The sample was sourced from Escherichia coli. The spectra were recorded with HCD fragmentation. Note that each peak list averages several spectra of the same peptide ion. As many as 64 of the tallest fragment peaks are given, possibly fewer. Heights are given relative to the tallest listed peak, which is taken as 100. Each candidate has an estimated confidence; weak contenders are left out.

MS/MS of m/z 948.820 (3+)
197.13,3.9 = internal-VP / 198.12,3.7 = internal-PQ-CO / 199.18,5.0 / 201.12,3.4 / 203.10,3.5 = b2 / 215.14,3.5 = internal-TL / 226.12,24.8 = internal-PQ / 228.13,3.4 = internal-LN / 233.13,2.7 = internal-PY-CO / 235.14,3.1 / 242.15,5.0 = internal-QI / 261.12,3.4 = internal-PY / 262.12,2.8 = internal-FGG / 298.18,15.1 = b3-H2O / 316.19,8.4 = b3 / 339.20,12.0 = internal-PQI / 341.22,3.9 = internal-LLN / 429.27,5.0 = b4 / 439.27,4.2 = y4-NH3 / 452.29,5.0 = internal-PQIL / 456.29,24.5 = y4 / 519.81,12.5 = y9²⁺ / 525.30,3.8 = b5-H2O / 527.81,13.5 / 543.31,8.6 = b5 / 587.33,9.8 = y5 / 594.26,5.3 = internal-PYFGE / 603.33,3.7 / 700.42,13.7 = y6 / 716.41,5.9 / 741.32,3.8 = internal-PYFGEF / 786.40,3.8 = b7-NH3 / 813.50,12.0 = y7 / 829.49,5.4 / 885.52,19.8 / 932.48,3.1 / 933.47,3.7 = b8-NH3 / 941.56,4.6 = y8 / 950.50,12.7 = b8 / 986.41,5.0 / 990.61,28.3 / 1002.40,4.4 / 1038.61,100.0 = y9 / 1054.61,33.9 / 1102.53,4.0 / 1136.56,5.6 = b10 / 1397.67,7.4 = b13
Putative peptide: TTLLNPYFGEFGGM(+15.99)YVPQILMPALR [0.99]
Modified residues: oxidation on M14
From protein: Tryptophan synthase beta chain (trpB, P0A879)
Residues the ladder does not order: P6-F8, G9-E10, F11-G13, M14-V16, P22-R25